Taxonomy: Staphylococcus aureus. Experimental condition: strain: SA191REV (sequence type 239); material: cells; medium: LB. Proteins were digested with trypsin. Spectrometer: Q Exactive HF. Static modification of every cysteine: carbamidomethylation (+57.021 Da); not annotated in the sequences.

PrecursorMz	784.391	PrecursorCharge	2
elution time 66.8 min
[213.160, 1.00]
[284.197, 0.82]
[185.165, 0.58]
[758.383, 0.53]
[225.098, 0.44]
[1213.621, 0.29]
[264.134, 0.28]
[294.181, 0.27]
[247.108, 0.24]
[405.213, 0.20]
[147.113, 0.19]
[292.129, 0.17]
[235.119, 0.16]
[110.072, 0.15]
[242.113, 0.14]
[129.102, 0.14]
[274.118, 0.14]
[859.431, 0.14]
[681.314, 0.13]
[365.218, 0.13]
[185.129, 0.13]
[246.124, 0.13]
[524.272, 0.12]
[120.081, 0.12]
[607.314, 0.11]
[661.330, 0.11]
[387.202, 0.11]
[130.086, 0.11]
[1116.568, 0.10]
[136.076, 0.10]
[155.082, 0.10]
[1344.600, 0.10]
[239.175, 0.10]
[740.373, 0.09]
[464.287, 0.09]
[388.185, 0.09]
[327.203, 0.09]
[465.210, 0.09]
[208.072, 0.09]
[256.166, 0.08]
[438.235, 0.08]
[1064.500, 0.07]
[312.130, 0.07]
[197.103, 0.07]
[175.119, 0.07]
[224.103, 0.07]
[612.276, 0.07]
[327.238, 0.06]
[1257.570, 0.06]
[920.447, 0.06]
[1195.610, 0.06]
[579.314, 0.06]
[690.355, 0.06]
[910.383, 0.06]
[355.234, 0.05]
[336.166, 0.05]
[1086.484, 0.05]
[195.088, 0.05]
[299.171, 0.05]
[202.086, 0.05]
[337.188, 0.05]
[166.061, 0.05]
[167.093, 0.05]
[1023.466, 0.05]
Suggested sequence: QYLVNNEQDVAFK (near certain, 99%)
Modifications: none
Monoisotopic mass: 1566.7678 Da
Intensity explained: 26%
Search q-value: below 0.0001
Taxon: Staphylococcus aureus
Observed mass: 1566.767 Da
Interpreted peaks:
[213.160, 1.00] "?"
[284.197, 0.82] "?"
[185.165, 0.58] "?"
[758.383, 0.53] "?"
[225.098, 0.44] "?"
[1213.621, 0.29] "?"
[264.134, 0.28] "a2"
[294.181, 0.27] "y2"
[247.108, 0.24] "?"
[405.213, 0.20] "b3"
[147.113, 0.19] "y1"
[292.129, 0.17] "b2"
[235.119, 0.16] "?"
[110.072, 0.15] "?"
[242.113, 0.14] "?"
[129.102, 0.14] "y1-H2O"
[274.118, 0.14] "b2-H2O"
[859.431, 0.14] "?"
[681.314, 0.13] "?"
[365.218, 0.13] "y3"
[185.129, 0.13] "?"
[246.124, 0.13] "?"
[524.272, 0.12] "?"
[120.081, 0.12] "immonium F"
[607.314, 0.11] "?"
[661.330, 0.11] "?"
[387.202, 0.11] "b3-H2O"
[130.086, 0.11] "y1-NH3"
[1116.568, 0.10] "?"
[136.076, 0.10] "immonium Y"
[155.082, 0.10] "?"
[1344.600, 0.10] "?"
[239.175, 0.10] "?"
[740.373, 0.09] "?"
[464.287, 0.09] "y4"
[388.185, 0.09] "b3-NH3"
[327.203, 0.09] "LVN internal"
[465.210, 0.09] "?"
[208.072, 0.09] "?"
[256.166, 0.08] "?"
[438.235, 0.08] "?"
[1064.500, 0.07] "y9"
[312.130, 0.07] "?"
[197.103, 0.07] "?"
[175.119, 0.07] "?"
[224.103, 0.07] "?"
[612.276, 0.07] "?"
[327.238, 0.06] "?"
[1257.570, 0.06] "b11-NH3"
[920.447, 0.06] "?"
[1195.610, 0.06] "?"
[579.314, 0.06] "y5"
[690.355, 0.06] "?"
[910.383, 0.06] "?"
[355.234, 0.05] "?"
[336.166, 0.05] "?"
[1086.484, 0.05] "b9-H2O"
[195.088, 0.05] "?"
[299.171, 0.05] "?"
[202.086, 0.05] "?"
[337.188, 0.05] "?"
[166.061, 0.05] "?"
[167.093, 0.05] "?"
[1023.466, 0.05] "?"